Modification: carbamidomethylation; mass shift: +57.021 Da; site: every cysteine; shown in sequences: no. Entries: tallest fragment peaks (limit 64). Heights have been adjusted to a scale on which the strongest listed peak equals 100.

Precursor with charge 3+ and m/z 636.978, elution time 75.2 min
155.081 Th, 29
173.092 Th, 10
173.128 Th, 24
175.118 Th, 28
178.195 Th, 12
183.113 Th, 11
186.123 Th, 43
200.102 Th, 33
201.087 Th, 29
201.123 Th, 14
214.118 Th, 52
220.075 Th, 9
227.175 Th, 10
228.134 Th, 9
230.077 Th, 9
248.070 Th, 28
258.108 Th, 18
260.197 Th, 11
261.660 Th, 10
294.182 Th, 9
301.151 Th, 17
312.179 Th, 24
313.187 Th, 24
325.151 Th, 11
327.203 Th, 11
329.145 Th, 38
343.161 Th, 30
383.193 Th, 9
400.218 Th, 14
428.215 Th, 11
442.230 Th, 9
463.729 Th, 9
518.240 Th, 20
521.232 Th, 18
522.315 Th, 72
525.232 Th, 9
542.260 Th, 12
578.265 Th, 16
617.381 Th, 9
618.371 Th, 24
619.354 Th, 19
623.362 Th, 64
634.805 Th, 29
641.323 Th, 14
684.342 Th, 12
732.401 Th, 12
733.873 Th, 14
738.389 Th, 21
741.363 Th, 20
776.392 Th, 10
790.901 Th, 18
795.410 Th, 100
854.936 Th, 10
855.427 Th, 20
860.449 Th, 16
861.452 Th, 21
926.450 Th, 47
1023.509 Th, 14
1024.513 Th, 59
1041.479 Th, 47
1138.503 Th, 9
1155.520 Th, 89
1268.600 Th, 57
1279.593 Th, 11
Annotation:
- y1 +R, 175.118
- y2 +H, 312.179
- y4 +PL, 522.315
- y4++, 261.660
- y5 +T, 623.362
- y6 +D, 738.389
- y7 +G, 795.410
- y8 +M, 926.450
- y8++, 463.729
- y9 +D, 1041.479
- y10 +N, 1155.520
- y10++, 578.265
- y11 +L, 1268.600
- y11++, 634.805
- y12++ +V, 684.342
- y13++ +N, 741.363
- y14++ +V, 790.901
- y15++ +E, 855.427
- b3 +AGA, 200.102
- b4 +E, 329.145
- b5 +V, 428.215
- b6 +N, 542.260
- b7 +V, 641.323
- y10-NH3, 1138.503
- b6-NH3, 525.232
- a4, 301.151
- a5, 400.218
- internal AE-CO, 173.092
- internal VN-CO, 186.123
- internal AE, 201.087
- internal VN, 214.118
- internal LN, 228.134
- internal ND, 230.077
- internal GAE, 258.108
- internal VNV, 313.187
- internal EVN-H2O, 325.151
- internal NVL, 327.203
- internal EVN, 343.161
- internal EVNV, 442.230
Best hit: AGAEVNVLNDMGDTPLHR
Posterior probability: 99%
Alternative assignments: none
Elemental formula: C79H129N25O28S
Matched intensity: 72%
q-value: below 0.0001
Protein's organism: Homo sapiens
Order taken from the database: A1-A3, P15-L16

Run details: Sample origin: Homo sapiens. Conditions of this sample: material: retinal pigment epithelium, organelle-enriched fraction; clinical group: early AMD (Minnesota Grading System stage 2). The proteins had been digested by trypsin. The instrument in this experiment was Orbitrap Fusion Lumos.